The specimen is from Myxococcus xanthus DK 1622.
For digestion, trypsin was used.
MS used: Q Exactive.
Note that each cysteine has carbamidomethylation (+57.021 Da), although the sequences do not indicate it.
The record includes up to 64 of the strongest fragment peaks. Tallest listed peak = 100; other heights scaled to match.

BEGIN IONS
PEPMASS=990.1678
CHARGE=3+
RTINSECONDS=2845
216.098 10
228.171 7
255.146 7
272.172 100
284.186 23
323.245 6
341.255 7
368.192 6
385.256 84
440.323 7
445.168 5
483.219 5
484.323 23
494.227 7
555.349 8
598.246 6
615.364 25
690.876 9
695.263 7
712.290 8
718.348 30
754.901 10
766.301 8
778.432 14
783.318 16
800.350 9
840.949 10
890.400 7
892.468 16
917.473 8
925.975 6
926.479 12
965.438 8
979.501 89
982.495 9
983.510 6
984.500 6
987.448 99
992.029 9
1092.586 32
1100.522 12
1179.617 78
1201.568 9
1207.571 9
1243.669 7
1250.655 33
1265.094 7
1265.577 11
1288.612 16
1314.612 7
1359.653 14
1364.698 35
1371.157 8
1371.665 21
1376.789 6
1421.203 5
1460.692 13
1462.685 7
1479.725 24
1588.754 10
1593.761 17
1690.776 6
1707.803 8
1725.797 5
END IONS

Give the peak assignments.
228.171 [b2]; 323.245 [b3-H2O]; 341.255 [b3]; 440.323 [b4]; 494.227 [y10++]; 555.349 [b5]; 690.876 [b12++]; 718.348 [y7]; 754.901 [b13++]; 840.949 [b15++]; 890.400 [y9]; 925.975 [b17-H2O++]; 926.479 [b17-NH3++]; 984.500 [p-NH3+++]; 987.448 [y10]; 1100.522 [y11]; 1201.568 [y12]; 1207.571 [y23++]; 1243.669 [b11]; 1265.094 [y24++]; 1288.612 [y13]; 1314.612 [y25++]; 1359.653 [y14]; 1371.157 [y26++]; 1371.665 [y26++ 13C]; 1460.692 [y15]; 1588.754 [y16]; 1707.803 [y17-H2O]; 1725.797 [y17]

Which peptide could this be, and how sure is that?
{"KVLVDANLGWFHQTASTLPGDGSNLGDR": 0.98}
Looks chimeric with: GLTNNDNASISNYMVLPR/2 at m/z 989.99, with 272.172 [y2]; 385.256 [y3]; 484.323 [y4]; 615.364 [y5]; 778.432 [y6]; 800.350 [b8]; 892.468 [y7]; 979.501 [y8]; 1092.586 [y9]; 1179.617 [y10]; 1250.655 [y11]; 1364.698 [y12]; 1479.725 [y13]; 1593.761 [y14]